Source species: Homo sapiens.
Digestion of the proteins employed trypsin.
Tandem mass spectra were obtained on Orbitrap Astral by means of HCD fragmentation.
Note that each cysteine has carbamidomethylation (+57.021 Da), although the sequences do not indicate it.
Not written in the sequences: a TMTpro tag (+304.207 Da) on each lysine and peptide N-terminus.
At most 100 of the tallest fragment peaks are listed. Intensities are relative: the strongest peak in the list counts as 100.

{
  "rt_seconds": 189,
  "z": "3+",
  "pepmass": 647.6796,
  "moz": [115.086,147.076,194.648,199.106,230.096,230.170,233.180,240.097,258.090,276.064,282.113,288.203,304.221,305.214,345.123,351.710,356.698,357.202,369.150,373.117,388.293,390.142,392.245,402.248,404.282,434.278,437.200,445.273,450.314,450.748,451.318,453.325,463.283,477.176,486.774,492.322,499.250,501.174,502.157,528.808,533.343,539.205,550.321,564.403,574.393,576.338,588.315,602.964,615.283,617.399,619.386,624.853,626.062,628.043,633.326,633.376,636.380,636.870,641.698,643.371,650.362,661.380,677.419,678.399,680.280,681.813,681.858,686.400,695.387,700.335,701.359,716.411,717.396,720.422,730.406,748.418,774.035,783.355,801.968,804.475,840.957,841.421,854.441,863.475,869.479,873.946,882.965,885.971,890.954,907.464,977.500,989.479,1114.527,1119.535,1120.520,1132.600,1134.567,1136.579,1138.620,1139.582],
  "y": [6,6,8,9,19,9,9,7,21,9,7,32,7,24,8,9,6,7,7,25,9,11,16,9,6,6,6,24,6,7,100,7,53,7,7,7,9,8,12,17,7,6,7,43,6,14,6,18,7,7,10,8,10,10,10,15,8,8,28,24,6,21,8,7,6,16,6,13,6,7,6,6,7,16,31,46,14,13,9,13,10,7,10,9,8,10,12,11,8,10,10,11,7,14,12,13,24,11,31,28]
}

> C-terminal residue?
Lysine, symbol K.

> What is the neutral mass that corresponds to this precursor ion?
The expression (m/z − 1.00728) × 3 evaluates to 1940.017 Da.

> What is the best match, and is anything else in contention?
SAPTSPCDQEIK
Assignment confidence: high
Runners-up: none close

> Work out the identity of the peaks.
305.214 tag ion, 345.123 internal SPC, 373.117 internal PCD, 392.245 b1, 402.248 y4-H2O^2+, 445.273 b2-H2O, 451.318 y1, 463.283 b2, 501.174 internal PCDQ, 564.403 y2, 643.371 b4-H2O, 661.380 b4, 720.422 a5, 730.406 b5-H2O, 748.418 b5, 804.475 y4-NH3, 1120.520 b8

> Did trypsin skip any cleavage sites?
Missed sites: 0.

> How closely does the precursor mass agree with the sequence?
Calculated m/z: 647.6796; error: 0.0 ppm.

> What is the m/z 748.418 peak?
The peak at m/z 748.418 comes from b5, that is, the first 5 residues (SAPTS), charge 1+.

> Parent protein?
Protein kinase C epsilon type (PRKCE, Q02156), residues 346 to 357.